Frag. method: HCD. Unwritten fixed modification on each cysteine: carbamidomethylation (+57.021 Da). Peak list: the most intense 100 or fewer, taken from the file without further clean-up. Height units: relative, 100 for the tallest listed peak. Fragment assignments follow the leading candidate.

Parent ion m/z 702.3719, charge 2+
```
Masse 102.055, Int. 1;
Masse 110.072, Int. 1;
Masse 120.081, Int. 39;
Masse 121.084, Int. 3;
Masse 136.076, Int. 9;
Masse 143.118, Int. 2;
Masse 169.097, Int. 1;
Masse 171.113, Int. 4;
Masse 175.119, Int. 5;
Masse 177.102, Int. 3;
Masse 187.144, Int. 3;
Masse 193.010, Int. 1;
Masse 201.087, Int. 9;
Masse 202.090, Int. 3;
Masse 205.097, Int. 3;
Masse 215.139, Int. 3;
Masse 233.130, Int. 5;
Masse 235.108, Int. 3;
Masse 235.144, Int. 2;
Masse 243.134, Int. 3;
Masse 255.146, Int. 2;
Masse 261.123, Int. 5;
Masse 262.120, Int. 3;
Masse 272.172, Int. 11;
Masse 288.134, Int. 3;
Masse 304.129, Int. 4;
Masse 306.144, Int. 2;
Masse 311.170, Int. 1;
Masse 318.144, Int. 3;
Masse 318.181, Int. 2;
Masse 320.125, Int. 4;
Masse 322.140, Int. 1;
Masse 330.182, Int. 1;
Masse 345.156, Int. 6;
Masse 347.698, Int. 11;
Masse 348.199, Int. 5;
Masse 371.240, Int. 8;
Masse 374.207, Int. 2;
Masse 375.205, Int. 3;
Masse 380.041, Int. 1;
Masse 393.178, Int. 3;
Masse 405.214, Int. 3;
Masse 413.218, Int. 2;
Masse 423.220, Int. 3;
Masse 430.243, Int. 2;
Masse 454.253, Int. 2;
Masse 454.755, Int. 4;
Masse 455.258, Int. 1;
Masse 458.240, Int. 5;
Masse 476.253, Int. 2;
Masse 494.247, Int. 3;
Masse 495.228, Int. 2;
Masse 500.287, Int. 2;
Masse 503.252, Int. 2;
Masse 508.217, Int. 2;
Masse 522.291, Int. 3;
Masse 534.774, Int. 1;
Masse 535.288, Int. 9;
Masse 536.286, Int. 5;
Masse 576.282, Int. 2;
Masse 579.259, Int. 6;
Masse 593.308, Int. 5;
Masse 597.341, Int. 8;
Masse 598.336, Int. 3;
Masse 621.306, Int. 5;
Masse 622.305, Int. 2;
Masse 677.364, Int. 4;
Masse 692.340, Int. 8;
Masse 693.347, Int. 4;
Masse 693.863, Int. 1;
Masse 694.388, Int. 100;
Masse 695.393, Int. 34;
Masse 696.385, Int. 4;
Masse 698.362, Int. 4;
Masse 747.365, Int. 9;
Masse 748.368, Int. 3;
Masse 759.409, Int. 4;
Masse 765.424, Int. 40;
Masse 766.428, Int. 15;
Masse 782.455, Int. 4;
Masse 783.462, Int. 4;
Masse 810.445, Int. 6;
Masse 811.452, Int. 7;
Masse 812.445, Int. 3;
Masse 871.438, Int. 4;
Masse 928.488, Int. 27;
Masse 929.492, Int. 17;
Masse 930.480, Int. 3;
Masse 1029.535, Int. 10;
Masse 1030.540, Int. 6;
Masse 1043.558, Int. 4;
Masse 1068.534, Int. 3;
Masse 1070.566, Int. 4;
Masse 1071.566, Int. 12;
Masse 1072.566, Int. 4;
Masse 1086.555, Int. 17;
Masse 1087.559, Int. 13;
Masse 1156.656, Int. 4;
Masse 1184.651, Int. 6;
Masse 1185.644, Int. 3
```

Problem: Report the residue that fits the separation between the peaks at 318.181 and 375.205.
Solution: A residue mass of 57.021, that of glycine (G), matches the observed gap of 57.024.

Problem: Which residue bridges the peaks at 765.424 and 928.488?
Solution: The step is 163.064; tyrosine (Y) has residue mass 163.063 and matches it.

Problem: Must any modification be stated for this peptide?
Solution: No modification to report.

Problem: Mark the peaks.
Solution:
694.388  y6
765.424  y7
120.081  imm(F)
695.393  y6 isotope
928.488  y8
929.492  y8 isotope
1086.555  y10
766.428  y7 isotope
1087.559  y10 isotope
347.698  y6++
272.172  y2
1029.535  y9
136.076  imm(Y)
692.340  b7-H2O
597.341  y5
371.240  y3
1030.540  y9 isotope
175.119  y1
348.199  y6++ isotope
458.240  b5-H2O
621.306  b6-H2O
304.129  GTY-H2O internal
693.347  b7-H2O isotope
171.113  b2
677.364  y6-NH3
205.097  GF internal
177.102  GF-CO internal
262.120  GFG internal
288.134  FGT-H2O internal
235.108  YA internal
375.205  b4
121.084  imm(F) isotope
393.178  GTYA internal
255.146  y2-NH3
374.207  y7-H2O++
143.118  a2
306.144  FGT internal
622.305  b6-H2O isotope
476.253  b5
318.181  b3
500.287  y4
102.055  imm(E)
169.097  AP internal
534.774  y10-H2O++
322.140  GTY internal

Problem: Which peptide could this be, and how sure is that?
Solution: LGFGTYAPPEVPR, probability 0.99

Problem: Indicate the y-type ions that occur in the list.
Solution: y1, y2, y3, y4, y5, y6, y7, y8, y9 and y10.

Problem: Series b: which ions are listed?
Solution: b2, b3, b4 and b5.

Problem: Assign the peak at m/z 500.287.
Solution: The signal at m/z 500.287 corresponds to y4, namely the last 4 residues (EVPR), charge 1+.